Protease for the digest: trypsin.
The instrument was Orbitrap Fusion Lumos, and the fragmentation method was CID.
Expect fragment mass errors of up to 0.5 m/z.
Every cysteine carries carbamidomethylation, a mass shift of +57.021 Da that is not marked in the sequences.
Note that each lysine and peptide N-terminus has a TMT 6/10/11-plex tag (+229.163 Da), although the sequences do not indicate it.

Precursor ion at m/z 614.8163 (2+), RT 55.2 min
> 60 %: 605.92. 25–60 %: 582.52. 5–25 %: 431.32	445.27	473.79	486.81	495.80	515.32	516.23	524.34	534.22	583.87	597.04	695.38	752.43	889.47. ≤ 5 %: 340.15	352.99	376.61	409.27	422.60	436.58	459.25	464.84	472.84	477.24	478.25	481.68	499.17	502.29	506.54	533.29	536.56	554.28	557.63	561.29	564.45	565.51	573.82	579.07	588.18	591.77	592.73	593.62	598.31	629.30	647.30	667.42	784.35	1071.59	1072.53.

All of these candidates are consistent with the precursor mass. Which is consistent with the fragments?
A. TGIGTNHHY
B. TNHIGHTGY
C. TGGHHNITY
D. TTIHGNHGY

B, sequence TNHIGHTGY.

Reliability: high
Fragment matches:
477.24	y4
534.22	y5
647.30	y6
445.27	b2
695.38	b4
752.43	b5
889.47	b6
495.80	b7(2+)
524.34	b8(2+)
459.25	y4-H2O
486.81	b7-H2O(2+)
515.32	b8-H2O(2+)
667.42	a4
605.92	precursor-H2O(2+)
478.25	y4 iso1